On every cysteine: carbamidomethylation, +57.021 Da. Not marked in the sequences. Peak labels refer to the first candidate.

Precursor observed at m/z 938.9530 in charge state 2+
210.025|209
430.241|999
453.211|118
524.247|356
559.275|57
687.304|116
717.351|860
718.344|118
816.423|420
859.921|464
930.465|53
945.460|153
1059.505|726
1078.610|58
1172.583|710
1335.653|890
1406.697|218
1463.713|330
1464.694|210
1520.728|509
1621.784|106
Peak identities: 430.241 -> y4; 559.275 -> y5; 717.351 -> y7; 816.423 -> y8; 945.460 -> y9; 1059.505 -> y10; 1172.583 -> y11; 1335.653 -> y12; 1406.697 -> y13; 1463.713 -> y14; 1520.728 -> y15; 1621.784 -> y16; 859.921 -> y17²⁺; 453.211 -> b6-H2O; 524.247 -> b7-H2O; 687.304 -> b8-H2O
Best candidate: TGPTGGAYLNEVGTEPASR
Certainty: firm
Formula: C79H125N23O30; Calculated monoisotopic mass: 1875.8963 Da; Precursor error: -2.6 ppm; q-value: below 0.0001; Protein: GntR family transcriptional regulator (PP_0620, Q88Q75); Protein positions: 68-86

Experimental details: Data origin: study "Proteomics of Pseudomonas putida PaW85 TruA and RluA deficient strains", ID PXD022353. The sample analysed here came from Pseudomonas putida KT2440. Recorded for this sample: strain: PaW85 (KT2440 isogenic); material: whole cells; genotype: truA deletion; medium: M9 glucose + casamino acids; time: mid-log phase. Proteins were cut into peptides with trypsin. MS instrument: LTQ Orbitrap XL.